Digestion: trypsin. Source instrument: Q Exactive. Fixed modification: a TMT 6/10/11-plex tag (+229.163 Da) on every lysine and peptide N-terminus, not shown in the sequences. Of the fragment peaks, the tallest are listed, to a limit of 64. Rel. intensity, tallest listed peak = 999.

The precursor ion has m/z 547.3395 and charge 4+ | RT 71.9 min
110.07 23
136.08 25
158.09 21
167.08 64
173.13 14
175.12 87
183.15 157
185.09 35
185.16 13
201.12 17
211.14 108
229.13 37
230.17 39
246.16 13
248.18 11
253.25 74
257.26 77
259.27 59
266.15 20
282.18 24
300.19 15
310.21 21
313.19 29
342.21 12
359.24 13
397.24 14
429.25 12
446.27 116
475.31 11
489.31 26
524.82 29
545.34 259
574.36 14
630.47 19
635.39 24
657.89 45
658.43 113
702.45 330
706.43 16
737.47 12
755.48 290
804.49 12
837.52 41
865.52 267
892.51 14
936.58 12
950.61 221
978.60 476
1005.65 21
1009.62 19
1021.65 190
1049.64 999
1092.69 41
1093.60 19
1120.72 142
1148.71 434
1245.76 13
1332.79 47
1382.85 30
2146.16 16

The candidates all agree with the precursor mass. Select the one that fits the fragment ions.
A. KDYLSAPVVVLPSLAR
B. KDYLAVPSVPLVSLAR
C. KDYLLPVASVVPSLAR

The answer is B. Matches among the b and y ions: 9 for A, 14 for B and 7 for C.

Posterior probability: 99%
Matched peaks: 136.08 [immonium Y]; 158.09 [y1-NH3]; 167.08 [internal PS-H2O]; 173.13 [internal SL-CO]; 175.12 [y1]; 183.15 [internal PL-CO]; 185.09 [internal PS]; 201.12 [internal SL]; 211.14 [internal PL]; 229.13 [y2-NH3]; 230.17 [intact tag]; 246.16 [y2]; 282.18 [internal LVS-H2O]; 300.19 [internal LVS]; 310.21 [internal VPL]; 342.21 [y3-NH3]; 359.24 [y3]; 397.24 [internal SVPL]; 429.25 [y4-NH3]; 446.27 [y4]; 545.34 [y5]; 657.89 [b8-H2O²⁺]; 658.43 [y6]; 702.45 [b2]; 737.47 [y7-H2O]; 755.48 [y7]; 837.52 [a3]; 865.52 [b3]; 950.61 [a4]; 978.60 [b4]; 1021.65 [a5]; 1049.64 [b5]; 1120.72 [a6]; 1148.71 [b6]; 1245.76 [b7]; 1332.79 [b8]